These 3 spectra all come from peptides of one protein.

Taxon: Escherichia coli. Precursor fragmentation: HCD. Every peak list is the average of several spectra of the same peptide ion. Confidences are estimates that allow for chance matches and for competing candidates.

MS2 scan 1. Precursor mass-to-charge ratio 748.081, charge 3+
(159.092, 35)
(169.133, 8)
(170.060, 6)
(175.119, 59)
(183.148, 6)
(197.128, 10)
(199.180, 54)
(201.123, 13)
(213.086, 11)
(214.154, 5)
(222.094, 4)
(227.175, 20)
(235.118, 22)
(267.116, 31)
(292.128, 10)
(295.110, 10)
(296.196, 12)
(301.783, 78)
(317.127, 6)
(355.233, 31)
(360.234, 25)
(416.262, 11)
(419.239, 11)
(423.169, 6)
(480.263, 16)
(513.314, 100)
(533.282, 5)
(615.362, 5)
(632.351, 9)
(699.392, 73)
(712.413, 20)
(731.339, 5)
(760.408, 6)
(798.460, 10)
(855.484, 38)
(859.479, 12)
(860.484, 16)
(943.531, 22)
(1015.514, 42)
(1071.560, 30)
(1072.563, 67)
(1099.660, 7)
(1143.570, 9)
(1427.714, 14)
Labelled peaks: 159.09 Imm-W | 175.12 y1 | 199.18 a2 | 227.18 b2 | 235.12 int(PH) | 317.13 int(C[Carbamidomethyl]GV) | 355.23 b3 | 416.26 y4 | 513.31 y5 | 533.28 int(PHIGQ) | 632.35 int(PHIGQV) | 699.39 y6 | 798.46 y7 | 855.48 y8 | 1015.51 y9 | 1099.66 b10 | 1143.57 y10 | 1427.71 y13
Call: LLQLPHIGQVQC[Carbamidomethyl]GVWPAAVR
Confidence: 99%

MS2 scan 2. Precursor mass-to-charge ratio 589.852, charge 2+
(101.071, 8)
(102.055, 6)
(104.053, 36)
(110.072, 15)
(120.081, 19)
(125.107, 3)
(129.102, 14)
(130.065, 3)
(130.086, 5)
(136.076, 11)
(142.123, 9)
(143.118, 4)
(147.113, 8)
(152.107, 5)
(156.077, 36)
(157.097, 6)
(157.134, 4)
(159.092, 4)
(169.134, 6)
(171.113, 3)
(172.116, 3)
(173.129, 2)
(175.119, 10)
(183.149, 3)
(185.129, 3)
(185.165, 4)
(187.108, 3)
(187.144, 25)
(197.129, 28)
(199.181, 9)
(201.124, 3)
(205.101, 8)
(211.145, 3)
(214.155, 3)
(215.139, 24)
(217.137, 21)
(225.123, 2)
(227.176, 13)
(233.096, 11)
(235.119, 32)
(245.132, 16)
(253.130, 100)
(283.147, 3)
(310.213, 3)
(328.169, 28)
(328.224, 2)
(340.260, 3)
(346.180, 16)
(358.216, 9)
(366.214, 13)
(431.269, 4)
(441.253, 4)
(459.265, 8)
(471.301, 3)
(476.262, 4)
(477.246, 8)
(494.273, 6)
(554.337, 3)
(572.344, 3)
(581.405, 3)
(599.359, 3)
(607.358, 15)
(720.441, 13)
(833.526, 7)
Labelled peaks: 101.07 Imm-Q | 104.05 Imm-M | 110.07 Imm-H | 156.08 y1 | 183.15 int(LP-28) | 187.14 a2 | 197.13 b2-18 | 199.18 int(LL-28) | 205.10 int(TM-28) | 211.15 int(LP) | 215.14 b2 | 217.14 int(ML-28) | 227.18 int(LL) | 233.10 int(TM) | 235.12 y2-18 | 245.13 int(ML) | 253.13 y2 | 328.17 b3-18 | 340.26 int(LLL) | 346.18 b3 | 358.22 int(MLL) | 366.21 y3 | 431.27 a4 | 441.25 b4-18 | 459.27 b4 | 471.30 int(MLLL) | 476.26 y4-18 | 477.25 y4-17 | 494.27 y4 | 554.34 b5-18 | 572.34 b5 | 607.36 y5 | 720.44 y6 | 833.53 y7
Call: LTMLLLQLPH
Confidence: 99%

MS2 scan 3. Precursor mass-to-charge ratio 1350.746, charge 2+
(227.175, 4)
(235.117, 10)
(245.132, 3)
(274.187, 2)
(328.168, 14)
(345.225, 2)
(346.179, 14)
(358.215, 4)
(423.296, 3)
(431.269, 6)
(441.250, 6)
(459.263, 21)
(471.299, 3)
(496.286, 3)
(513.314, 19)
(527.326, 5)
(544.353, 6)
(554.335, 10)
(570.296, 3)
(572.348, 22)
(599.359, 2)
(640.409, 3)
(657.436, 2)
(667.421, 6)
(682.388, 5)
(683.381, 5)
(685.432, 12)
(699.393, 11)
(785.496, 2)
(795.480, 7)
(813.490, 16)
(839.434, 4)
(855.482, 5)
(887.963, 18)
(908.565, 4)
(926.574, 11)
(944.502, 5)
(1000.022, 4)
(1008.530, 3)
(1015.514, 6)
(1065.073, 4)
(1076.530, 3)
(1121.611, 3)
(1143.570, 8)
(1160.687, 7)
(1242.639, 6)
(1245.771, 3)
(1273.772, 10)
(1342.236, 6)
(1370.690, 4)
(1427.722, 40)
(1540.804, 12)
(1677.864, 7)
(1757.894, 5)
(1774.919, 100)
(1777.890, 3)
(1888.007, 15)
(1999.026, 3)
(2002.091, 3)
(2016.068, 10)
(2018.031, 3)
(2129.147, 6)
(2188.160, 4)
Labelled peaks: 227.18 int(LL) | 235.12 int(PH) | 245.13 int(ML) | 274.19 y2 | 328.17 b3-18 | 345.23 y3 | 346.18 b3 | 358.22 int(MLL) | 431.27 a4 | 441.25 b4-18 | 459.26 b4 | 471.30 int(MLLL) | 496.29 y5-17 | 513.31 y5 | 544.35 a5 | 554.34 b5-18 | 572.35 b5 | 657.44 a6 | 667.42 b6-18 | 685.43 b6 | 699.39 y6 | 785.50 a7 | 795.48 b7-18 | 813.49 b7 | 839.43 y15^2+ | 855.48 y8 | 887.96 y16^2+ | 908.57 b8-18 | 926.57 b8 | 944.50 y17^2+ | 1000.02 y18-17^2+ | 1008.53 y18^2+ | 1015.51 y9 | 1065.07 y19^2+ | 1121.61 y20^2+ | 1143.57 y10 | 1160.69 b10 | 1242.64 y11 | 1245.77 a11 | 1273.77 b11 | 1342.24 prec-17^2+ | 1370.69 y12 | 1427.72 y13 | 1540.80 y14 | 1677.86 y15 | 1757.89 y16-17 | 1774.92 y16 | 1888.01 y17 | 1999.03 y18-17 | 2002.09 b18 | 2016.07 y18 | 2129.15 y19 | 2188.16 b19
Call: LTMLLLQLPHIGQVQC[Carbamidomethyl]GVWPAAVR
Confidence: 99%

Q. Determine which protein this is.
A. Aspartate--ammonia ligase (asnA, P00963).

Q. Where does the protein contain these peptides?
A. LTMLLLQLPH (300-309), LTMLLLQLPHIGQVQCGVWPAAVR (300-323), LLQLPHIGQVQCGVWPAAVR (304-323).

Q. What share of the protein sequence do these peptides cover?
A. The peptides include 24 of the 330 residues of the protein (7%).